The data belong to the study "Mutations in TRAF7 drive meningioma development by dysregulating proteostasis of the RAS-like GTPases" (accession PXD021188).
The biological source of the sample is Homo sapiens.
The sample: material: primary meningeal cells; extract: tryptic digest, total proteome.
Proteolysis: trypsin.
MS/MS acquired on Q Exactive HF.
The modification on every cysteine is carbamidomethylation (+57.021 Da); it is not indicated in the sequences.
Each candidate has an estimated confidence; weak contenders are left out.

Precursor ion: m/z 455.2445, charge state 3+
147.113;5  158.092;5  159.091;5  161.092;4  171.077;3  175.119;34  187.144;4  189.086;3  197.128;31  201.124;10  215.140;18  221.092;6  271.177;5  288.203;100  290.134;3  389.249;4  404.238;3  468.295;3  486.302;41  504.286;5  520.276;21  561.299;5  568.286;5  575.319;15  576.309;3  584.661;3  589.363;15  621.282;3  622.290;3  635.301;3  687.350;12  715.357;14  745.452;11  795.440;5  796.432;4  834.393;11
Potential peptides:
1. QREGPFYPTLR, very high, 99%
PTMs: none; Molecular formula: C62H94N18O17; Share of listed intensity explained: 63%; Cleavages seen: 6 of 10; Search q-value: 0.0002; Protein: Malignant T-cell-amplified sequence 1 (MCTS1, Q9ULC4); Protein positions: 73-83; Observed mass: 1362.712 Da; Stretches of unproven order: Q1-P5
Ion assignments: [(158.092, "y1-NH3"), (175.119, "y1"), (187.144, "int(TL-CO)"), (197.128, "int(TL-H2O)"), (215.140, "int(TL)"), (271.177, "y2-NH3"), (288.203, "y2"), (389.249, "y3"), (468.295, "y4-H2O"), (486.302, "y4"), (568.286, "b5"), (715.357, "b6"), (796.432, "y6")]